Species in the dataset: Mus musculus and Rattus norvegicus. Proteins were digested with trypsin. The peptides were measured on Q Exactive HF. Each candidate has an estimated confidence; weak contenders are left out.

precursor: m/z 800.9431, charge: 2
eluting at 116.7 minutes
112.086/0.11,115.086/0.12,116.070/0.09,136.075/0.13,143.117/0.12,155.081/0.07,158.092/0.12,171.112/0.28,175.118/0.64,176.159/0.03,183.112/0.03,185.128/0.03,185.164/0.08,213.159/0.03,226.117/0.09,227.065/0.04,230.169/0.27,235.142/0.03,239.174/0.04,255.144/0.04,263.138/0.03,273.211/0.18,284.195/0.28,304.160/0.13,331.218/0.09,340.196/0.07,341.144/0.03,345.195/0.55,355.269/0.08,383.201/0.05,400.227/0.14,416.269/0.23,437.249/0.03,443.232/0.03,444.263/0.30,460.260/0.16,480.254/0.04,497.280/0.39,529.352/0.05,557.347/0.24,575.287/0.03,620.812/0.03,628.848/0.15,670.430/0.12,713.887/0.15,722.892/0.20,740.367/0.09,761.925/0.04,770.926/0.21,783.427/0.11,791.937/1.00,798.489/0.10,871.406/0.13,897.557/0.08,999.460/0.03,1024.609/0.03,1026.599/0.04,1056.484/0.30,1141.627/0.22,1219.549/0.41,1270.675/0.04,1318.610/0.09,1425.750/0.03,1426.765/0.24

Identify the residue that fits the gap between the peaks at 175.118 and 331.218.
Observed 156.100, residue mass 156.101, matched to arginine (R).

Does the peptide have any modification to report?
Yes, namely a TMT 6/10/11-plex tag on the N-terminus.

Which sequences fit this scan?
(tmt)-DVLLQVEDERR
Estimated confidence: confident

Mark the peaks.
y1 175.118 | y2 331.218 | y3 460.260 | y4 575.287 | y10++ 628.848 | b1 345.195 | b2 444.263 | b3 557.347 | b4 670.430 | b5 798.489 | b6 897.557 | b7 1026.599 | b8 1141.627 | b9 1270.675 | b10 1426.765 | b10++ 713.887 | y1-NH3 158.092 | y3-NH3 443.232 | a2 416.269 | a3 529.352 | p-H2O++ 791.937 | int. VL-CO 185.164 | int. VL 213.159 | immonium R-NH3 112.086 | cleaved tag 230.169

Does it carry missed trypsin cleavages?
After R10; 1 in total.

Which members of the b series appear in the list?
b1, b2, b3, b4, b5, b6, b7, b8, b9 and b10.

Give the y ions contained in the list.
y1, y2, y3, y4 and y10.

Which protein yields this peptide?
Myosin-9 (Myh9, Q8VDD5, Mus musculus), residues 1846 to 1856 (not unique: other genes encoding it, 1).